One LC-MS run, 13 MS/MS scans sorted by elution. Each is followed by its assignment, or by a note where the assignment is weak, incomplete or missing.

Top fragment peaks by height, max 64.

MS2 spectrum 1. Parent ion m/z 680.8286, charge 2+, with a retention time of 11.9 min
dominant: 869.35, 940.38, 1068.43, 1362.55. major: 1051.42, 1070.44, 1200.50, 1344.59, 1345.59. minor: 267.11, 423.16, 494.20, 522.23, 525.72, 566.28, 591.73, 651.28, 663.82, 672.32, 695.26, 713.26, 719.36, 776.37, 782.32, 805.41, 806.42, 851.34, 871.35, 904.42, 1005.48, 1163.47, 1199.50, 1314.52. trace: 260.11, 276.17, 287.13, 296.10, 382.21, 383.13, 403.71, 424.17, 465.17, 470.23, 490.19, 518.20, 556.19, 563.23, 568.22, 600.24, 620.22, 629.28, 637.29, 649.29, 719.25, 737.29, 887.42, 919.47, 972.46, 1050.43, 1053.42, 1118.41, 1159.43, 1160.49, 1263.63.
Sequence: none found

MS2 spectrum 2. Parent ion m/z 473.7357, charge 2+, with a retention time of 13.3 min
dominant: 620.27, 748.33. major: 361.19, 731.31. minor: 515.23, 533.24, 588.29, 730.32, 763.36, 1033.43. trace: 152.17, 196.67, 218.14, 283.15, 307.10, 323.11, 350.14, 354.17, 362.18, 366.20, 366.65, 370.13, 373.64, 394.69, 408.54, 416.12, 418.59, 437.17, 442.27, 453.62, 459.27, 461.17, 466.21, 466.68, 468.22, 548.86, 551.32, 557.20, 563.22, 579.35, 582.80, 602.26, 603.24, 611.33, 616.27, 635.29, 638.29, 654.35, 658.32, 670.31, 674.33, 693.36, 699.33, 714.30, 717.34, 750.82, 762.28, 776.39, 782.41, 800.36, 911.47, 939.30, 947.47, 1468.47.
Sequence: not identified

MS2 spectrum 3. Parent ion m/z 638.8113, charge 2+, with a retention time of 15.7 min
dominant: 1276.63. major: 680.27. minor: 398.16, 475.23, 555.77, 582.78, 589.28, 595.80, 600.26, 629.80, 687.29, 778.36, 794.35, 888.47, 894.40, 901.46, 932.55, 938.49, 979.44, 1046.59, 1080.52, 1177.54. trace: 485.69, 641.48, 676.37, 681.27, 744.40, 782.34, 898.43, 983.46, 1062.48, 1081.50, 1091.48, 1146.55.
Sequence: VPTSVIDDSSEK
Posterior probability: 85%
Alternatives: something else (15%)
Intensity explained: 22%; Bond coverage: 4 of 11; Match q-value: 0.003
Interpreted peaks: y11^2 at 589.28, precursor-H2O^2 at 629.80, y6 at 680.27, y9 at 979.44, b10-H2O at 983.46, y10-H2O at 1062.48, y10 at 1080.52, y11 at 1177.54

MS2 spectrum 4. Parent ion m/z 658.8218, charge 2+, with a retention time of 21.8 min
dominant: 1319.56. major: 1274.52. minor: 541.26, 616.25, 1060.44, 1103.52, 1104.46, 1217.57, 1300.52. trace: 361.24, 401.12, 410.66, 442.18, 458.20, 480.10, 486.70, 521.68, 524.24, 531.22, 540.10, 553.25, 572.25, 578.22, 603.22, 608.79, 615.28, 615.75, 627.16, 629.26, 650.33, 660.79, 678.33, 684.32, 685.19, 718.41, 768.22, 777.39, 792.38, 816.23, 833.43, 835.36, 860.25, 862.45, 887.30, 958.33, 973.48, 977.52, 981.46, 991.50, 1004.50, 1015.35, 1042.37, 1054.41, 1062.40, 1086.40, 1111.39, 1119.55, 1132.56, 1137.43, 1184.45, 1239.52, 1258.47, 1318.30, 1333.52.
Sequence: not identified

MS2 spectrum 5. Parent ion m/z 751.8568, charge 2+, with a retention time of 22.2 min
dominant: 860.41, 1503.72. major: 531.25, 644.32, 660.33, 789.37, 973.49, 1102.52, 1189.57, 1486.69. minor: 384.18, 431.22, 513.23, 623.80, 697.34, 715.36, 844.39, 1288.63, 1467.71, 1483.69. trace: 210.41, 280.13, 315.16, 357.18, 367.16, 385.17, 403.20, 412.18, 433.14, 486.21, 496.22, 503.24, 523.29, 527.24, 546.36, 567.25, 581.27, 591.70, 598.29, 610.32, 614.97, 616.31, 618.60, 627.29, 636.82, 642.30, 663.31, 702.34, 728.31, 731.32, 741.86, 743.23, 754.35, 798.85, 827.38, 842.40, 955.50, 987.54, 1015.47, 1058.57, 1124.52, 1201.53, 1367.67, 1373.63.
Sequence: no peptide assigned

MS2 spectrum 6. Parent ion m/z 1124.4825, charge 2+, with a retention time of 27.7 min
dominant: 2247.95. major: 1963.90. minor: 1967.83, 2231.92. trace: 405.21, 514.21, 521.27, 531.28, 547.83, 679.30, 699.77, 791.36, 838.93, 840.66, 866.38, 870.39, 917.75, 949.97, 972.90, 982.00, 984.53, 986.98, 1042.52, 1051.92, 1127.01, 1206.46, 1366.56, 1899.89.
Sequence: SFVASGSMDSNTAQWSQGEMK
Posterior probability: 60%
Alternatives: something else (40%)
Interpreted peaks: b4 at 405.21, y6 at 679.30, b14-NH3 at 1366.56, precursor at 2247.95

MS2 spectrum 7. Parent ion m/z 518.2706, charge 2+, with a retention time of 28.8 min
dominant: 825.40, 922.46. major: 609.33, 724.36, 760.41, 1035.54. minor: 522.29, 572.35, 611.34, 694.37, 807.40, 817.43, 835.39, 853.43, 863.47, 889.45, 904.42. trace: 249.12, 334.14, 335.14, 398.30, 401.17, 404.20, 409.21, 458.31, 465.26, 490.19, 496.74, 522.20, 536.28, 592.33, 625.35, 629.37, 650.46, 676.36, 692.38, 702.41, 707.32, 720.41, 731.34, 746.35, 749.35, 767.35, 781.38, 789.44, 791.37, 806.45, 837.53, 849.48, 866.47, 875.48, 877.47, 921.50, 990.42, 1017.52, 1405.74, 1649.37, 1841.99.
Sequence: LPTDSLFSR
Posterior probability: 95%
Intensity explained: 65%; Bond coverage: 5 of 8; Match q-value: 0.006
Interpreted peaks: int. PTDS at 401.17, y7-H2O^2 at 404.20, b4-H2O at 409.21, y4 at 522.29, y5 at 609.33, y6 at 724.36, y7-H2O at 807.40, y7 at 825.40, y8 at 922.46, precursor at 1035.54

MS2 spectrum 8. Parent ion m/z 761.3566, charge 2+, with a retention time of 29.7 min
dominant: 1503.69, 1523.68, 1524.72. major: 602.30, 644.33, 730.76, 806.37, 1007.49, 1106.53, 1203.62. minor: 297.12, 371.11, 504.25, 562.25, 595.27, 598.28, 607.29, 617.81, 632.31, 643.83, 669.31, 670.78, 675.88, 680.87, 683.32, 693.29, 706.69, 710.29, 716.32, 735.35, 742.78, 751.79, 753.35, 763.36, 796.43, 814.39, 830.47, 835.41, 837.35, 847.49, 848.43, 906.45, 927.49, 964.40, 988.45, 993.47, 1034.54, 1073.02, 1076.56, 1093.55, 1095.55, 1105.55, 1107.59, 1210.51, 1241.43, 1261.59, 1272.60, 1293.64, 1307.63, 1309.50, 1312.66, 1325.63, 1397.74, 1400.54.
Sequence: C[+57.0215]GTPVTATAWWGSK
Posterior probability: 70%
Alternatives: something else (30%)
Interpreted peaks: y9^2 at 504.25, y12-H2O^2 at 643.83, y12-NH3^2 at 644.33, y7 at 835.41, y8 at 906.45, y9 at 1007.49, y11 at 1203.62

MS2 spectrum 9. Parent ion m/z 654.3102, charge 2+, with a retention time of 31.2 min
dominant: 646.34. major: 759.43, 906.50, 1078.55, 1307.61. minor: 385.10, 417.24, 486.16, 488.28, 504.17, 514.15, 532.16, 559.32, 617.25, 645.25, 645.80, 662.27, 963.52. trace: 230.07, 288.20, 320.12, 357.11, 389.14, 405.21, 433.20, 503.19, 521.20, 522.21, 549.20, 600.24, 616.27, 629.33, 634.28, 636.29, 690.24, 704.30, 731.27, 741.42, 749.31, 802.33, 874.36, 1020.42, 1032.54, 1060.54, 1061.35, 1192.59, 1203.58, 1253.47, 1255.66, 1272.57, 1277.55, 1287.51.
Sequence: SGMGEVTSAALER
Posterior probability: 60%
Alternatives: something else (40%)
Interpreted peaks: y3 at 417.24, y4 at 488.28, y5 at 559.32, y6-NH3 at 629.33, a7 at 634.28, precursor-NH3^2 at 645.80, y6 at 646.34, b7 at 662.27, b8 at 749.31, b9-H2O at 802.33, y10 at 1032.54, y12-NH3 at 1203.58, precursor at 1307.61

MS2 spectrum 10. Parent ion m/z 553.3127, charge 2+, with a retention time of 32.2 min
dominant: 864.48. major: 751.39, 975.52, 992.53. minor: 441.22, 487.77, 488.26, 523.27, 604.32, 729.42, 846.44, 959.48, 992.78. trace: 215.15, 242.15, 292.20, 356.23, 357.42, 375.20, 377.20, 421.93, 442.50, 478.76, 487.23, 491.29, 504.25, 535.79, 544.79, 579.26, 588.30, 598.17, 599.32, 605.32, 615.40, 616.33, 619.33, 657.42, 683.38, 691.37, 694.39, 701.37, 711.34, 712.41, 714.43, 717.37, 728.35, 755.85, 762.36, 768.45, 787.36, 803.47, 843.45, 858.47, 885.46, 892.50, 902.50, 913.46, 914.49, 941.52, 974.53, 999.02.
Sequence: unassigned

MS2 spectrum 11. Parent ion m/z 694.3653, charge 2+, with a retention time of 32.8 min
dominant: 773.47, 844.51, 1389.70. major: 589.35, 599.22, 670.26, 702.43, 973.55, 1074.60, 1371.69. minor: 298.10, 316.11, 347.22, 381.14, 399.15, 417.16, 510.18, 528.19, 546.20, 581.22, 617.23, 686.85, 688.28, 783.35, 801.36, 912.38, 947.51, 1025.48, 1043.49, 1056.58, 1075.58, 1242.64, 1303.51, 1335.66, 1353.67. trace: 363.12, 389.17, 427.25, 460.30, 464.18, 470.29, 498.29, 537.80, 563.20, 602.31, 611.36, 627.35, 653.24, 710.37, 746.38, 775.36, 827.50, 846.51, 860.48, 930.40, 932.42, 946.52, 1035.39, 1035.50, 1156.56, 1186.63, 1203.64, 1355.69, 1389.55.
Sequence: none found
Some peaks fit a peptide that may have been co-isolated: EGETEAALELLSK (2+), giving b4 at 417.16, b5 at 546.20, b7 at 688.28, y6 at 702.43, b8 at 801.36, y8 at 844.51, y9 at 973.55, b10 at 1043.49, y10 at 1074.60

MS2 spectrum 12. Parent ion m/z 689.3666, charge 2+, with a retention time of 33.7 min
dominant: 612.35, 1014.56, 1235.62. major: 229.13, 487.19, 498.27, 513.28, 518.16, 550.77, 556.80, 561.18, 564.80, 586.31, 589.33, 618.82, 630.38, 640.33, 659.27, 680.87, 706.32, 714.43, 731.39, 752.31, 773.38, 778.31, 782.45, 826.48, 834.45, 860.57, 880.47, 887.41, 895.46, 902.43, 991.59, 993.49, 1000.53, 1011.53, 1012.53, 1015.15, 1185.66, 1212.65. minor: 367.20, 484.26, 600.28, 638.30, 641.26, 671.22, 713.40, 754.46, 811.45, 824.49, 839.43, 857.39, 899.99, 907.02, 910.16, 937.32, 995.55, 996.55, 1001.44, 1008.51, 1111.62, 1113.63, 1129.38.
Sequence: none found

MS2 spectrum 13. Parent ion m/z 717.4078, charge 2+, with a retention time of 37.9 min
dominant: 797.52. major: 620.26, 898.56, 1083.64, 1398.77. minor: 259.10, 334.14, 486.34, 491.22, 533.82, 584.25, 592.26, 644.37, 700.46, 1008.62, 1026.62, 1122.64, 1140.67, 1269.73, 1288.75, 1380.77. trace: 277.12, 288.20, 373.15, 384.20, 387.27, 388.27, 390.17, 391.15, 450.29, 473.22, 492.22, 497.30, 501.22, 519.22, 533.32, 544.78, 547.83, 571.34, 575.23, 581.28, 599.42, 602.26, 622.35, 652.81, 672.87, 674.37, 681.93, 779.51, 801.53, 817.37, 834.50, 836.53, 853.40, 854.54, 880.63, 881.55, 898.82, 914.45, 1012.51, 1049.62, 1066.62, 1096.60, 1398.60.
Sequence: unidentified

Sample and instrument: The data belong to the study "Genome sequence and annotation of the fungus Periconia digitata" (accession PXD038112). The sample was obtained from Periconia digitata. Recorded for this sample: strain: Y3 (CNCM I-4278); material: mycelium. Digestion: trypsin. These spectra were measured on timsTOF Pro.